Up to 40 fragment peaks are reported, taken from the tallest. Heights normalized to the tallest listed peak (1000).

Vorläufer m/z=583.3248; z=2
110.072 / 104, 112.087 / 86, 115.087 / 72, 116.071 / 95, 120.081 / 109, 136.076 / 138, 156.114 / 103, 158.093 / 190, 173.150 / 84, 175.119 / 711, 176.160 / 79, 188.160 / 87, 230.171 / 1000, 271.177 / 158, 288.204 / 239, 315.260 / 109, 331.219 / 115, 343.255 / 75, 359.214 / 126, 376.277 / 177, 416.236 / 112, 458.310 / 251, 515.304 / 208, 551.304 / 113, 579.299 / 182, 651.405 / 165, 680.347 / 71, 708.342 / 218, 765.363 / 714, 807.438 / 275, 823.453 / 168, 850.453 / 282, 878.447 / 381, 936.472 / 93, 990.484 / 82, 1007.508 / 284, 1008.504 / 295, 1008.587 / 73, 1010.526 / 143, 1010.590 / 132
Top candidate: [TMT6plex]-EGYEGLLR
Est. probability: 0.99
Other contenders: none in contention
Modified residues: a TMT 6/10/11-plex tag on the N-terminus
Elemental formula: C49[13C]4H85N12[15N]O16
Monoisotopic mass: 1164.6342 Da
Matched intensity: 66%
Backbone bonds with an ion: 7 of 7
Protein: ATP-dependent 6-phosphofructokinase subunit alpha (PFK1, P16861)
Protein positions: 243-250
Organism: Saccharomyces cerevisiae
Cleavage: one end was not made by the enzyme
Residues whose order the peaks leave open: none
Fragment assignments: {"175.12": "y1", "288.20": "y2", "458.31": "y4", "807.44": "y7", "359.21": "b1", "416.24": "b2", "579.30": "b3", "708.34": "b4", "765.36": "b5", "878.45": "b6", "158.09": "y1-NH3", "271.18": "y2-NH3", "331.22": "a1", "551.30": "a3", "680.35": "a4", "850.45": "a6", "112.09": "imm(R-NH3)", "136.08": "imm(Y)", "230.17": "tag ion"}

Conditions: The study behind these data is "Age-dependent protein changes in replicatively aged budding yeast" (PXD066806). The sample was sourced from Saccharomyces cerevisiae. Recorded for this sample: strain: BY4743 (diploid); material: isolated nuclei. Enzyme: trypsin. Instrument: Q Exactive.